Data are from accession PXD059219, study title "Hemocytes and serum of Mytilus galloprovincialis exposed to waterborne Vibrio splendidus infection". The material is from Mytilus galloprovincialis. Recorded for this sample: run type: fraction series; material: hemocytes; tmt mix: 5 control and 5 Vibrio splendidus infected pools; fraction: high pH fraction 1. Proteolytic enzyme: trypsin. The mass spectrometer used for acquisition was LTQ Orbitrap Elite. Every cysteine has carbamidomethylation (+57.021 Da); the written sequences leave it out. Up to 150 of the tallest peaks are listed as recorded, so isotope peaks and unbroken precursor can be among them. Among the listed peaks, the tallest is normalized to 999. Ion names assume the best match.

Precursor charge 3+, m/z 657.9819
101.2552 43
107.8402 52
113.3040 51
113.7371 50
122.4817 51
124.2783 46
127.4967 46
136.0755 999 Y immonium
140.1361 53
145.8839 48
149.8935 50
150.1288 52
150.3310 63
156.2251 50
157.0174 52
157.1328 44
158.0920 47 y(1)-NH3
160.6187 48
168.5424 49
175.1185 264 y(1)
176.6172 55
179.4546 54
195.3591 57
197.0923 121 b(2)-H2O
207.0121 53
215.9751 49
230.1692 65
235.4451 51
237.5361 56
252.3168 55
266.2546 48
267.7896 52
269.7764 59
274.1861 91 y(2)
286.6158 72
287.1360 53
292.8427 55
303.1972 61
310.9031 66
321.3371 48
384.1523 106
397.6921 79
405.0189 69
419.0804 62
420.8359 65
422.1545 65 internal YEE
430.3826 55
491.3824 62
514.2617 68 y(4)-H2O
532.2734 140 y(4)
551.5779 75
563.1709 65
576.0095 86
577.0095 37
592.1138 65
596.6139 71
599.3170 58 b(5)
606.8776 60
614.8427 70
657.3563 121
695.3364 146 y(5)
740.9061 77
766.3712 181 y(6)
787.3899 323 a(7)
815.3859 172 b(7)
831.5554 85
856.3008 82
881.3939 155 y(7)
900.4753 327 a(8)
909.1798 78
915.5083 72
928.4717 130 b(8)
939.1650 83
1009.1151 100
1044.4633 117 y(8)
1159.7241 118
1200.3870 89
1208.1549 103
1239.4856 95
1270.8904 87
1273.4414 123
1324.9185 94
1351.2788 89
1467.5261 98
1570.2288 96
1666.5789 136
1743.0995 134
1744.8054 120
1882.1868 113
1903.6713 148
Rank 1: [Acetyl]-TAIDRESIYDAYEEVR [0.99]
Modified residues: acetylation on the N-terminus
Formula: C85H130N22O32
Theoretical neutral mass: 1970.9222 Da
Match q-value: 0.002
Neutral mass: 1970.924 Da
Order not shown by the fragments: T1-R5, E6-S7